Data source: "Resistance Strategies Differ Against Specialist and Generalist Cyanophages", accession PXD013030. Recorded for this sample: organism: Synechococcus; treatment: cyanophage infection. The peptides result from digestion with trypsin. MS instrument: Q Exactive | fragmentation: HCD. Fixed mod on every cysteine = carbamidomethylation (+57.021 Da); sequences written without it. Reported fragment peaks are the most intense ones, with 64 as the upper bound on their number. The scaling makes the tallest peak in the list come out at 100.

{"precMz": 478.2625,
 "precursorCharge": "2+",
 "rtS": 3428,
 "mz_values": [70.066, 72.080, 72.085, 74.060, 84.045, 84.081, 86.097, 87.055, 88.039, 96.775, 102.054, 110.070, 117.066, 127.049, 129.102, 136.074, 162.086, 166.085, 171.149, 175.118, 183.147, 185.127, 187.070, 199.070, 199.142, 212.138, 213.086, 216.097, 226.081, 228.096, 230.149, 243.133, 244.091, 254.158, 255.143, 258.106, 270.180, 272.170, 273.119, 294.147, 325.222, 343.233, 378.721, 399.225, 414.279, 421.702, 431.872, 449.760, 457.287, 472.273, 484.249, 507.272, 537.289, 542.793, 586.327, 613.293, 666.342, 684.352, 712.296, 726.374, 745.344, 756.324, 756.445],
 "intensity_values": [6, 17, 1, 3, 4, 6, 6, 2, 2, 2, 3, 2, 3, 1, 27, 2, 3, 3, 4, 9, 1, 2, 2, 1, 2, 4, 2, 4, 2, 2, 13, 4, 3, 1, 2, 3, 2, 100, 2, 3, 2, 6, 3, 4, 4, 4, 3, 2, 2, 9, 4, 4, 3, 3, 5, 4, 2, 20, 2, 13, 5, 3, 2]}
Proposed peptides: {"TKLEPDPR": "99%"}
Elemental formula: C41H70N12O14; Monoisotopic mass: 954.5134 Da; Cleavages seen: 5 of 7; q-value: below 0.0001; Neutral mass: 954.510 Da; Order not fixed by the main ion series: T1-K2, P5-D6
Peak identities:
175.118 → y1
272.170 → y2
484.249 → y4
613.293 → y5
726.374 → y6
230.149 → b2
343.233 → b3
472.273 → b4
684.352 → b6
254.158 → y2-H2O
255.143 → y2-NH3
212.138 → b2-H2O
325.222 → b3-H2O
666.342 → b6-H2O
74.060 → a1
213.086 → int(PD)
243.133 → int(LE)
70.066 → imm(P)
84.045 → imm(E-H2O)
84.081 → imm(K-NH3)
86.097 → imm(L/I)
88.039 → imm(D)
102.054 → imm(E)